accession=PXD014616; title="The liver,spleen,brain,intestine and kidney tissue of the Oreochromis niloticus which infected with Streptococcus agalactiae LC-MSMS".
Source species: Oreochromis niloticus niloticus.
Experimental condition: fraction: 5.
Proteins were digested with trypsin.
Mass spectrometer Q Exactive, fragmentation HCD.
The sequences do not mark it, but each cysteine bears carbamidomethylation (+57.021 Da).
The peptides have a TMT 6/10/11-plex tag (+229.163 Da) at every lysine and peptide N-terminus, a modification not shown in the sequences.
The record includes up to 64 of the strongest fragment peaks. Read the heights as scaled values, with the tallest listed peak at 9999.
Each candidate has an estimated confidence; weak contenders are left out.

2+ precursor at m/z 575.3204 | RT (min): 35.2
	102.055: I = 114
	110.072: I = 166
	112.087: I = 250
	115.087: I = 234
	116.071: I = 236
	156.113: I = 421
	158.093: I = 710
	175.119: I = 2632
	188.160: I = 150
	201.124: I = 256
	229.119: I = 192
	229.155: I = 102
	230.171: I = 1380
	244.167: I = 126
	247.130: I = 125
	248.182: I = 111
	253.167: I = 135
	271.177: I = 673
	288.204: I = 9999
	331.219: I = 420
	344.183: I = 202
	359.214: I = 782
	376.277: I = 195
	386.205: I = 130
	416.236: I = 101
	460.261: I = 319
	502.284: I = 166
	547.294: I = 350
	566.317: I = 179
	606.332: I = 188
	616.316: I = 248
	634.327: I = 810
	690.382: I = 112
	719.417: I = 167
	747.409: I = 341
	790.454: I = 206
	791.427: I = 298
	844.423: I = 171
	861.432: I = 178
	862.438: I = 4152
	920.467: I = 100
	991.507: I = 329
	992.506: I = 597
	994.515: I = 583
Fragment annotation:
175.119: y1
288.204: y2
690.382: y6
791.427: y7
359.214: b1
460.261: b2
547.294: b3
634.327: b4
747.409: b5
862.438: b6
158.093: y1-NH3
271.177: y2-NH3
386.205: y3-NH3
616.316: b4-H2O
844.423: b6-H2O
331.219: a1
606.332: a4
719.417: a5
566.317: precursor-H2O(2+)
201.124: internal SL
229.119: internal LD
102.055: imm. E
112.087: imm. R-NH3
230.171: whole tag
Assignment: ETSSLDLR (99%)
Molecular formula: C45[13C]4H85N12[15N]O18
Error: +1.9 ppm
Intensity explained: 85%
Organism: Oreochromis niloticus